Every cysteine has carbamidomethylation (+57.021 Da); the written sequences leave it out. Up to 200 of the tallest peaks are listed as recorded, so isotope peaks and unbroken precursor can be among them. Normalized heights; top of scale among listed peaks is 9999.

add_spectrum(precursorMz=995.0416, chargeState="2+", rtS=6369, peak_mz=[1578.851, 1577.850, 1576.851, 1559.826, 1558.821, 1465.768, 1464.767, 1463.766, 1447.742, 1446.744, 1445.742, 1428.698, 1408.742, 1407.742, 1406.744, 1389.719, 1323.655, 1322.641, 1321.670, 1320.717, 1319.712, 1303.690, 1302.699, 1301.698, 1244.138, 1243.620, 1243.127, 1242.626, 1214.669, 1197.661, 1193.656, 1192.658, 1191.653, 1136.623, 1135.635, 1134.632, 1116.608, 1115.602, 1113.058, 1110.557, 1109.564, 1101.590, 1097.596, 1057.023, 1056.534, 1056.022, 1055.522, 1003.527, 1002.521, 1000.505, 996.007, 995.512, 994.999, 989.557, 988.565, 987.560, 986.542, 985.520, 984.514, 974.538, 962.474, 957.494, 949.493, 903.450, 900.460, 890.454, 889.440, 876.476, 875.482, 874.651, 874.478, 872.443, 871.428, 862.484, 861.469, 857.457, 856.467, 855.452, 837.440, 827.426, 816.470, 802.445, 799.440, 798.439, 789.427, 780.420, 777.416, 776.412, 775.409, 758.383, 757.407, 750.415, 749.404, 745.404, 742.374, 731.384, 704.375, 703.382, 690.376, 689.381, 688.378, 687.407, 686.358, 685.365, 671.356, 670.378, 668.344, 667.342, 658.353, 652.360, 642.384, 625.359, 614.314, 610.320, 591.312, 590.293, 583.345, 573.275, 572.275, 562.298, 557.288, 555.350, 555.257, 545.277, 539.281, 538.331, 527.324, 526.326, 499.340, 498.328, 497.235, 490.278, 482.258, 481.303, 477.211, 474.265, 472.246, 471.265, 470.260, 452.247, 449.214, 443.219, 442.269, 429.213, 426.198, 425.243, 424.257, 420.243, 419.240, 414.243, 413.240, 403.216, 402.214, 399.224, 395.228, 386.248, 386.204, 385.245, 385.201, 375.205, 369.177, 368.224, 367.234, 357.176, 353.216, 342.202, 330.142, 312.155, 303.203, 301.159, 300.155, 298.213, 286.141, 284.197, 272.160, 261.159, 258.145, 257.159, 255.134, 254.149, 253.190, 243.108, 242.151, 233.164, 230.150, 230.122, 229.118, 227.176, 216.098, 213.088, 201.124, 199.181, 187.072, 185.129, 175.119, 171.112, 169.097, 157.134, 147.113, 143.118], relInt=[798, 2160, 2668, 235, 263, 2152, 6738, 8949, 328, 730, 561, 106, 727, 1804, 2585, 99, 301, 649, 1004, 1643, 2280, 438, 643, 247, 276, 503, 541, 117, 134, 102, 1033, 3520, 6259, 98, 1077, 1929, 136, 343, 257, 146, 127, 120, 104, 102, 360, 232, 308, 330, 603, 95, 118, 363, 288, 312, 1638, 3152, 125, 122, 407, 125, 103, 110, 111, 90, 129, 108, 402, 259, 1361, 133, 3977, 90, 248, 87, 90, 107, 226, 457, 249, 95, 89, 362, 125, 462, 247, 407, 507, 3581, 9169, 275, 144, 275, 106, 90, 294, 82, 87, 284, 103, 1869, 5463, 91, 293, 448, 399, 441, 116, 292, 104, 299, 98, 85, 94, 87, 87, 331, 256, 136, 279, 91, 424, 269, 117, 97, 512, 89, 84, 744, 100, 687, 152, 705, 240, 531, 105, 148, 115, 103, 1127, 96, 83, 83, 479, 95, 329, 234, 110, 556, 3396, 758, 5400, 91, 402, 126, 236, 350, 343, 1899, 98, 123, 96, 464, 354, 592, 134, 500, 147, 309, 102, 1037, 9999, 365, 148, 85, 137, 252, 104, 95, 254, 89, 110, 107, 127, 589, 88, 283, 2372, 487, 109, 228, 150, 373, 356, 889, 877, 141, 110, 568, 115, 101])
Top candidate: IDALLGSQGFLVSPTAPFR (99%)
Modified residues: none
Error: -2.2 ppm
Bond coverage: 15 of 18
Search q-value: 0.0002
Matched peaks: int. LG-CO 143.118; int. AL-CO 157.134; int. AP 169.097; int. LG 171.112; y1 175.119; int. AL 185.129; int. DA 187.072; int. LL-CO 199.181; a2 201.124; int. SQ 216.098; int. LL 227.176; b2 229.118; b2+i 230.122; int. FL-CO 233.164; int. LGS 258.145; int. FL 261.159; a3 272.160; int. LLG 284.197; int. SPT 286.141; int. ALL 298.213; b3 300.155; b3+i 301.159; int. GSQG 330.142; int. SPTA 357.176; a4 385.245; int. LGSQ 386.204; a4+i 386.248; b4-H2O 395.228; y3-NH3 402.214; y3-NH3+i 403.216; b4 413.240; b4+i 414.243; y3 419.240; y3+i 420.243; y4 490.278; a5 498.328; b5 526.326; b5+i 527.324; a6 555.350; b6 583.345; a7 642.384; b7-H2O 652.360; b7 670.378; y6-NH3 671.356; y6 688.378; y6+i 689.381; y7-H2O 757.407; y7-NH3 758.383; y7 775.409; y7+i 776.412; y7+2i 777.416; b8-H2O 780.420; b8 798.439; b8+i 799.440; b9-H2O 837.440; b9 855.452; y8-H2O 856.467; y8-NH3 857.457; y8 874.478; y8+i 875.482; a10 974.538; b10-H2O 984.514; b10-H2O+i 985.520; y9 987.560; y9+i 988.565; b10 1002.521; b10+i 1003.527; b11-H2O 1097.596; b11 1115.602; b11+i 1116.608; y10 1134.632; y10+i 1135.635; y11 1191.653; y11+i 1192.658; y11+2i 1193.656; b12-NH3 1197.661; b12 1214.669; y12 1319.712; y12+i 1320.717; y13-NH3 1389.719; y13 1406.744; y13+i 1407.742; y13+2i 1408.742; y14-H2O 1445.742; y14-NH3 1446.744; y14-NH3+i 1447.742; y14 1463.766; y14+i 1464.767; y14+2i 1465.768; y15 1576.851; y15+i 1577.850; y15+2i 1578.851

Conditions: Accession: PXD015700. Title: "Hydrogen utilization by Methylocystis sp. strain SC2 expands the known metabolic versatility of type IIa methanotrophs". The sample was prepared from Methylocystis hydrogenophila. Protease used: trypsin. Spectrometer: Q Exactive.